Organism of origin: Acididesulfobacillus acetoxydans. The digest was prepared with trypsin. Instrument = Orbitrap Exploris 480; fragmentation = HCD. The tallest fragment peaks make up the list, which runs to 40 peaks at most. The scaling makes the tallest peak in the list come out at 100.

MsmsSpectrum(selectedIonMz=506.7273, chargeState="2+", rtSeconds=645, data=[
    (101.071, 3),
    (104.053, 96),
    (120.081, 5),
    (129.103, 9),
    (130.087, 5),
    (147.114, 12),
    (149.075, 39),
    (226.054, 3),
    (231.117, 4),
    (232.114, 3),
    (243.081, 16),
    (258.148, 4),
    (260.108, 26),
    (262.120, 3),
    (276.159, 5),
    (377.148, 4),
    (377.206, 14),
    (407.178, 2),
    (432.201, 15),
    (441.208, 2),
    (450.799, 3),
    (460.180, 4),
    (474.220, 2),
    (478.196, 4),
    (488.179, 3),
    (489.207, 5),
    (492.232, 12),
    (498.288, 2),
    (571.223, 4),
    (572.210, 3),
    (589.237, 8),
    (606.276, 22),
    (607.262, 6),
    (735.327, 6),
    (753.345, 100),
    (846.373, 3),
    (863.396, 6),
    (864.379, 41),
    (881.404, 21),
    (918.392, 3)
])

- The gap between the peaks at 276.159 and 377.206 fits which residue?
  Measured gap 101.047 versus residue mass 101.048: a match to threonine (T).

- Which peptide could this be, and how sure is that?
  MQFNDTEK
Match confidence: 0.99
Also possible: none in contention

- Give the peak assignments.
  [(147.114, "y1"), (276.159, "y2"), (377.206, "y3"), (492.232, "y4"), (606.276, "y5"), (753.345, "y6"), (881.404, "y7"), (441.208, "y7^2"), (260.108, "b2"), (407.178, "b3"), (129.103, "y1-18"), (130.087, "y1-17"), (258.148, "y2-18"), (474.220, "y4-18"), (863.396, "y7-18"), (864.379, "y7-17"), (432.201, "y7-18^2"), (243.081, "b2-17"), (232.114, "a2"), (262.120, "int. FN"), (377.148, "int. FND"), (478.196, "int. FNDT"), (101.071, "immonium Q"), (104.053, "immonium M"), (120.081, "immonium F")]

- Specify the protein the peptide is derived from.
  Uncharacterized protein (DEACI_2496, A0A8S0XXK7), residues 1 to 8.

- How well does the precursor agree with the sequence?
  Theoretical m/z = 506.7238, thus error = +6.8 ppm.

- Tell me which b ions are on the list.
  b2 and b3.